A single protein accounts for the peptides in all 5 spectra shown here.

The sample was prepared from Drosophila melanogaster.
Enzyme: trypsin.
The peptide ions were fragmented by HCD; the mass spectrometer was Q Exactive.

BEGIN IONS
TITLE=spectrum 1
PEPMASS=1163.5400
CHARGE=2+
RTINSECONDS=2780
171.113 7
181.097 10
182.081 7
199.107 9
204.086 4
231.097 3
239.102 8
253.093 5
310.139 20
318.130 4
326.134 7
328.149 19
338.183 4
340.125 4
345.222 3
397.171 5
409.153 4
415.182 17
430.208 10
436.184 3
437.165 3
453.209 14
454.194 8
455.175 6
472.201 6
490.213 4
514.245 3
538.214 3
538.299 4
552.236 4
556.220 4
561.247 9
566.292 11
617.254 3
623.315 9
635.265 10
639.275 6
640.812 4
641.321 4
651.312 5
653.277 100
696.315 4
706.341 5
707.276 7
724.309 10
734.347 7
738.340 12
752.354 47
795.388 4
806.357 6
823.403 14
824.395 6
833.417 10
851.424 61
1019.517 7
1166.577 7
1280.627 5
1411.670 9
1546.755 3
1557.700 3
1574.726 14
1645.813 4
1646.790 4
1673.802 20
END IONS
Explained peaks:
m/z 182.081: y1
m/z 239.102: y2
m/z 326.134: y3
m/z 455.175: y4
m/z 556.220: y5
m/z 653.277: y6
m/z 338.183: b3
m/z 453.209: b4
m/z 566.292: b5
m/z 623.315: b6
m/z 752.354: b7
m/z 851.424: b8
m/z 1019.517: b10
m/z 1166.577: b11
m/z 1280.627: b12
m/z 640.812: b12(2+)
m/z 1411.670: b13
m/z 706.341: b13(2+)
m/z 1574.726: b14
m/z 1673.802: b15
m/z 437.165: y4-18
m/z 538.214: y5-18
m/z 635.265: y6-18
m/z 734.347: b7-18
m/z 833.417: b8-18
m/z 1557.700: b14-17
m/z 538.299: a5
m/z 1645.813: a15
m/z 171.113: int. LG
m/z 181.097: int. PT-18
m/z 199.107: int. PT
m/z 231.097: int. TE
m/z 253.093: int. HD
m/z 310.139: int. PTE-18
m/z 318.130: int. TES
m/z 328.149: int. PTE
m/z 340.125: int. SHD
m/z 409.153: int. NMY
m/z 415.182: int. DLGE
m/z 430.208: int. PAFN
m/z 472.201: int. PTESG
m/z 561.247: int. PAFNM
m/z 724.309: int. PAFNMY
Suggested sequence: LSHDLGEVPAFNMYVPTESGY, probability 0.99

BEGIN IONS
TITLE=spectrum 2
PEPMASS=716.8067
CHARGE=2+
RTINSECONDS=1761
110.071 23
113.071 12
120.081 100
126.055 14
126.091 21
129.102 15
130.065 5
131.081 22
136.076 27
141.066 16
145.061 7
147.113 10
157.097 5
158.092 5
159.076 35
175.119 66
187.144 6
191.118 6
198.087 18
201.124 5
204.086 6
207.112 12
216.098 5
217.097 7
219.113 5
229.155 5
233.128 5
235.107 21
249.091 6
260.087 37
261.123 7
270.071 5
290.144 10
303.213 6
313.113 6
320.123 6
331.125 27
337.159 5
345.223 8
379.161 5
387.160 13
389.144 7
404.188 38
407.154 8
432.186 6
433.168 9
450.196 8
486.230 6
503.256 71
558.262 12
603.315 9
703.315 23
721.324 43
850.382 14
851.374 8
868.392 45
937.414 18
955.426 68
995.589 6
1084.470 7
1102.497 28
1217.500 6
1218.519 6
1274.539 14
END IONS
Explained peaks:
m/z 175.119: y1
m/z 290.144: y2
m/z 404.188: y3
m/z 503.256: y4
m/z 721.324: y5
m/z 868.392: y6
m/z 955.426: y7
m/z 1102.497: y8
m/z 1274.539: y10
m/z 159.076: b2
m/z 216.098: b3
m/z 331.125: b4
m/z 158.092: y1-17
m/z 387.160: y3-17
m/z 486.230: y4-17
m/z 703.315: y5-18
m/z 850.382: y6-18
m/z 851.374: y6-17
m/z 937.414: y7-18
m/z 141.066: b2-18
m/z 198.087: b3-18
m/z 313.113: b4-18
m/z 131.081: a2
m/z 145.061: int. SG
m/z 207.112: int. FS-28
m/z 217.097: int. FS-18
m/z 235.107: int. FS
m/z 260.087: int. SGD
m/z 320.123: int. GDF
m/z 407.154: int. SGDF
m/z 432.186: int. W(diox)VN
m/z 120.081: immonium F
Suggested sequence: ASGDFSFW(diox)VNDR, probability 0.90

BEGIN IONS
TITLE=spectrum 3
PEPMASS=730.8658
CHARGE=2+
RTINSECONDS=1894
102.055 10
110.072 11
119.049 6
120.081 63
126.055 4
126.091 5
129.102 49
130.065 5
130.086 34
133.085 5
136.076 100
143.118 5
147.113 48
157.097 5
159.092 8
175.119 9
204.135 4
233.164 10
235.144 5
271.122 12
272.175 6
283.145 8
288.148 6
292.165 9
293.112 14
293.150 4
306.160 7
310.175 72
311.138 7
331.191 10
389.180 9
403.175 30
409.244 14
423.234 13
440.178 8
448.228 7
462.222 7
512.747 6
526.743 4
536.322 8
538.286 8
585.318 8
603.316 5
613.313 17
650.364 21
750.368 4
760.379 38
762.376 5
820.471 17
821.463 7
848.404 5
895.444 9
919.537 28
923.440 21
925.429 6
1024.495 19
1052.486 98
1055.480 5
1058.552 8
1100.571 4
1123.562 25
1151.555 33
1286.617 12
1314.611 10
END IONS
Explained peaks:
m/z 147.113: y1
m/z 310.175: y2
m/z 409.244: y3
m/z 538.286: y4
m/z 1058.552: y8
m/z 288.148: b2
m/z 403.175: b3
m/z 613.313: b5
m/z 760.379: b6
m/z 923.440: b7
m/z 462.222: b7(2+)
m/z 1052.486: b8
m/z 526.743: b8(2+)
m/z 1151.555: b9
m/z 1314.611: b10
m/z 129.102: y1-18
m/z 130.086: y1-17
m/z 292.165: y2-18
m/z 293.150: y2-17
m/z 271.122: b2-17
m/z 585.318: a5
m/z 895.444: a7
m/z 1024.495: a8
m/z 1123.562: a9
m/z 1286.617: a10
m/z 283.145: int. FY-28
m/z 293.112: int. YE
m/z 311.138: int. FY
m/z 440.178: int. FYE
m/z 102.055: immonium E
m/z 120.081: immonium F
m/z 136.076: immonium Y
Suggested sequence: MRDPIFYEVYK, probability 0.99

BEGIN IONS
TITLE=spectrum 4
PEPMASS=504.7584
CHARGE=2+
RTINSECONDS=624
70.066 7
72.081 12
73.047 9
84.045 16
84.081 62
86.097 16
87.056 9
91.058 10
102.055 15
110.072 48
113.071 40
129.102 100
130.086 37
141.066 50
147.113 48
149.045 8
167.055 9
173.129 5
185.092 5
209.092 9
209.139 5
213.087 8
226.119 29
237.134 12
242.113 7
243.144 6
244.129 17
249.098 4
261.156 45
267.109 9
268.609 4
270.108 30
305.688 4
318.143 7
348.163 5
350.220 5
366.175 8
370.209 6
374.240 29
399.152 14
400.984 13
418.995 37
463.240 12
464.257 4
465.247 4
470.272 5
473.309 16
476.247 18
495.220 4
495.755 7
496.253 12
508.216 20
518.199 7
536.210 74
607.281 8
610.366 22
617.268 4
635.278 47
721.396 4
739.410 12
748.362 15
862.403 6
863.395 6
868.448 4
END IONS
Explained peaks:
m/z 147.113: y1
m/z 261.156: y2
m/z 374.240: y3
m/z 473.309: y4
m/z 610.366: y5
m/z 305.688: y5(2+)
m/z 739.410: y6
m/z 370.209: y6(2+)
m/z 868.448: y7
m/z 463.240: y8(2+)
m/z 84.045: b1
m/z 141.066: b2
m/z 270.108: b3
m/z 399.152: b4
m/z 536.210: b5
m/z 268.609: b5(2+)
m/z 635.278: b6
m/z 318.143: b6(2+)
m/z 748.362: b7
m/z 862.403: b8
m/z 129.102: y1-18
m/z 130.086: y1-17
m/z 243.144: y2-18
m/z 244.129: y2-17
m/z 721.396: y6-18
m/z 518.199: b5-18
m/z 617.268: b6-18
m/z 113.071: a2
m/z 242.113: a3
m/z 508.216: a5
m/z 607.281: a6
m/z 495.755: parent-18(2+)
m/z 209.139: int. HV-28
m/z 237.134: int. HV
m/z 249.098: int. EH-18
m/z 267.109: int. EH
m/z 348.163: int. EHV-18
m/z 350.220: int. HVL
m/z 366.175: int. EHV
m/z 495.220: int. EEHV
m/z 72.081: immonium V
m/z 84.081: immonium K-17
m/z 86.097: immonium L/I
m/z 87.056: immonium N
m/z 102.055: immonium E
m/z 110.072: immonium H
Suggested sequence: (+26)-GGEEHVLNK, probability 0.90

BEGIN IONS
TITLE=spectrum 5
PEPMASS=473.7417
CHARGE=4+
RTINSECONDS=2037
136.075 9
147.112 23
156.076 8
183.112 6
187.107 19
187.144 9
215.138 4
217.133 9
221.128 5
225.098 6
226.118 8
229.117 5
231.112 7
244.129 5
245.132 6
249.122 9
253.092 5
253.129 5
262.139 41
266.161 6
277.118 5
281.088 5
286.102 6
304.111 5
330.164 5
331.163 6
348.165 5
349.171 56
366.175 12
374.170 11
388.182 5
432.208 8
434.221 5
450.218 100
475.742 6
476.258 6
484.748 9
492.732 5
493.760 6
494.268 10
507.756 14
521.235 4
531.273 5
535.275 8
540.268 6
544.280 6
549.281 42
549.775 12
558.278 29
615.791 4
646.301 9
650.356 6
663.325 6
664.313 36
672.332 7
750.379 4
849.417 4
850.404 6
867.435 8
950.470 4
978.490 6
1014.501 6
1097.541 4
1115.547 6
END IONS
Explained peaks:
m/z 147.112: y1
m/z 262.139: y2
m/z 349.171: y3
m/z 450.218: y4
m/z 549.281: y5
m/z 664.313: y6
m/z 229.117: b2
m/z 366.175: b3
m/z 494.268: b4
m/z 867.435: b7
m/z 434.221: b7(2+)
m/z 1014.501: b8
m/z 507.756: b8(2+)
m/z 1115.547: b9
m/z 558.278: b9(2+)
m/z 672.332: b11(2+)
m/z 244.129: y2-18
m/z 331.163: y3-18
m/z 432.208: y4-18
m/z 531.273: y5-18
m/z 646.301: y6-18
m/z 348.165: b3-18
m/z 476.258: b4-18
m/z 849.417: b7-18
m/z 850.404: b7-17
m/z 1097.541: b9-18
m/z 663.325: b11-18(2+)
m/z 187.144: int. TL-28
m/z 215.138: int. TL
m/z 221.128: int. FT-28
m/z 225.098: int. N(deam)H-28
m/z 231.112: int. FT-18
m/z 249.122: int. FT
m/z 253.092: int. N(deam)H
m/z 266.161: int. HK
m/z 277.118: int. FE
m/z 286.102: int. TSD-18
m/z 304.111: int. TSD
m/z 330.164: int. TLD
m/z 374.170: int. PFE
m/z 521.235: int. PFEF
Suggested sequence: LN(deam)HKPFEFTLDVTSDK, probability 0.95

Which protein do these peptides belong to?
Larval serum protein 2 (Lsp2, Q24388).

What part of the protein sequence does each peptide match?
GGEEHVLNK (244-252), LSHDLGEVPAFNMYVPTESGY (275-295), MRDPIFYEVYK (404-414), LNHKPFEFTLDVTSDK (502-517), ASGDFSFWVNDR (567-578).

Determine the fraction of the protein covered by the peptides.
The peptides cover 69 of the 701 residues, i.e. 10%.